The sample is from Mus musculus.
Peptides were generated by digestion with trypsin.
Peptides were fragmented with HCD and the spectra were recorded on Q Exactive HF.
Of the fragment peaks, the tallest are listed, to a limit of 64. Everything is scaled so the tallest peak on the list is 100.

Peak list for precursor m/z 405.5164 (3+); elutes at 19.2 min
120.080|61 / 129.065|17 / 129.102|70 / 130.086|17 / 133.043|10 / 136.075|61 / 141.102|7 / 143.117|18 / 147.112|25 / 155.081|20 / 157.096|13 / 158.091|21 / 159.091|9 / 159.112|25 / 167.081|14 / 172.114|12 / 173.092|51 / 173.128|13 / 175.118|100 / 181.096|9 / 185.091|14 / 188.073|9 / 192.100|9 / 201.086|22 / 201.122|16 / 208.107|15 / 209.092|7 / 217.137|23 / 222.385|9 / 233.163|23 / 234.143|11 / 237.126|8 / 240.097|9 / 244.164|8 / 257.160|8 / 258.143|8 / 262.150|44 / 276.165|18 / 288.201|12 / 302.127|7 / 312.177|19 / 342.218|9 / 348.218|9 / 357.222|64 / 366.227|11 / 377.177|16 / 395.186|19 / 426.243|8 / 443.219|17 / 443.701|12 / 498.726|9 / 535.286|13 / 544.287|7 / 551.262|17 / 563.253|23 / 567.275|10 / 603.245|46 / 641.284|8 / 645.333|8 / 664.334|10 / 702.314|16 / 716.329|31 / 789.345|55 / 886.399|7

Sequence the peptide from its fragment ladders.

For the precursor at m/z 405.5164 in charge state 3+, the neutral mass is 1213.527 Da.

The y-ion series, read from the C-terminus, with a start of 19.018 (water plus a proton):
y1 175.118: +156.100 = R
y2 312.177: +137.059 = H
y3 443.219: +131.042 = M
y4 603.245: +160.026 = C(+57.02)
y5 702.314: +99.069 = V
y6 789.345: +87.031 = S
y7 886.399: +97.054 = P
Last y ion to whole peptide (MH+): 328.14 = unidentified residues

These singly charged ions give only part of the sequence: <gap 328.14>PSVC(cam)MHR.

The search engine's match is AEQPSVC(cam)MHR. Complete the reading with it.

328.14: AEQ, 328.138 by calculation
Whole peptide: calculated 1213.533 Da, measured 1213.527.

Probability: 0.99
Assigned peaks: y1 = 175.118; y6 = 789.345; a2 = 173.092; y4 = 603.245; y9-H2O++ = 563.253; b2 = 201.086; y1-NH3 = 158.091; y2 = 312.177; y3 = 443.219; y5 = 702.314; y7++ = 443.701; Imm-C(cam) = 133.043; y8-H2O++ = 498.726; y4++ = 302.127; y7 = 886.399